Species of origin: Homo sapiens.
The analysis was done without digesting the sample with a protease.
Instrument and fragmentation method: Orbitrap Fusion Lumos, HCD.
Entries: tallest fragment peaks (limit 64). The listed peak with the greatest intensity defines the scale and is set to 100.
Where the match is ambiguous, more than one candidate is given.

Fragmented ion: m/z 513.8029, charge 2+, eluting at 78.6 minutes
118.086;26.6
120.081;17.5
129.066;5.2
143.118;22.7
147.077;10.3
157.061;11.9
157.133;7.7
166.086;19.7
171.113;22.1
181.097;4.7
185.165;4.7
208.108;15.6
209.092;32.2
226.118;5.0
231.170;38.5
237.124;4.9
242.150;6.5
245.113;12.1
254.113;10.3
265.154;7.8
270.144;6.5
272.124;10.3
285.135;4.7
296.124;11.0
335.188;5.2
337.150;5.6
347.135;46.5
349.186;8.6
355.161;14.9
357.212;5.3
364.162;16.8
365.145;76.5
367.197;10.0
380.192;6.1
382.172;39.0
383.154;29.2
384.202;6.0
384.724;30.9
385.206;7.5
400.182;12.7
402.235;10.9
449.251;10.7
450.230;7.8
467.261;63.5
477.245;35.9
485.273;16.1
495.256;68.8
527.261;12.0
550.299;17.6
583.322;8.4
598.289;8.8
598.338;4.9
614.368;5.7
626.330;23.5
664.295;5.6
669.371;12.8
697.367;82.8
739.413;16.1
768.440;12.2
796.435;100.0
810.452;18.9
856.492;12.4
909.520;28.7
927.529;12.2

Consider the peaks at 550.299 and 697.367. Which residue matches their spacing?
A residue mass of 147.068, that of phenylalanine (F), matches the observed gap of 147.068.

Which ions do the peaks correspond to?
796.435 [b7] | 697.367 [b6] | 231.170 [y2] | 909.520 [b8] | 118.086 [y1] | 143.118 [a2] | 171.113 [b2] | 550.299 [b5] | 120.081 [F immonium] | 669.371 [a6] | 856.492 [y7] | 768.440 [a7] | 927.529 [y8] | 527.261 [internal LEHF] | 349.186 [b6 2+] | 380.192 [internal LEH] | 384.202 [internal HFV] | 614.368 [y5]

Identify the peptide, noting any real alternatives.
VALEHFVLV 99%

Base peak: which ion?
For m/z 796.435, the assignment is b7: the first 7 residues (VALEHFV), charge 1+.